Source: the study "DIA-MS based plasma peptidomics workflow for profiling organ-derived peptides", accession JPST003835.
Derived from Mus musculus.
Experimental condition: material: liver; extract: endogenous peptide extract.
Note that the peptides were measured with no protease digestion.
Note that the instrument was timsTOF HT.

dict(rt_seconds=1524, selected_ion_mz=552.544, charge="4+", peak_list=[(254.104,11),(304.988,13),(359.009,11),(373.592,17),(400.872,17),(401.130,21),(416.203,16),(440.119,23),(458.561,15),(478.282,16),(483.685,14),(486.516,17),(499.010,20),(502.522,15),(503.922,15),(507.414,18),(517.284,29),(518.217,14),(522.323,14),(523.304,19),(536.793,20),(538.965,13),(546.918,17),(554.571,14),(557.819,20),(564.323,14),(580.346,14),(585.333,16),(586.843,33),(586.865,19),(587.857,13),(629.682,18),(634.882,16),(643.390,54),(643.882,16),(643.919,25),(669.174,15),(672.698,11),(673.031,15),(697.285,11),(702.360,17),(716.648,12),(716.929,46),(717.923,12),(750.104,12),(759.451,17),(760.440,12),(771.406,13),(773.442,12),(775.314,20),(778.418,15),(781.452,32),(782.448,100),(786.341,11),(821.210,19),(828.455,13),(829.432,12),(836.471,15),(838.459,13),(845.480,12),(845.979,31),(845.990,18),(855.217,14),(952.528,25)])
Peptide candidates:
1. SSEDVQEFLEIYRKHKAK, probability 90%
Molecular formula: C98H155N27O31
Bonds covered: 7 of 17
Source protein: Fructose-1,6-bisphosphatase 1 (Fbp1, Q9QXD6)
Location: 321-338
Species: Mus musculus
Measured neutral mass: 2206.147 Da
Annotation: 522.323 [y8(2+)], 586.843 [y9(2+)], 643.390 [y10(2+)], 716.929 [y11(2+)], 478.282 [y11(3+)], 781.452 [y12(2+)], 845.480 [y13(2+)], 952.528 [y15(2+)], 518.217 [b5], 775.314 [b7], 634.882 [y10-17(2+)], 836.471 [y13-18(2+)], 401.130 [b4-18], 585.333 [internal YRKH]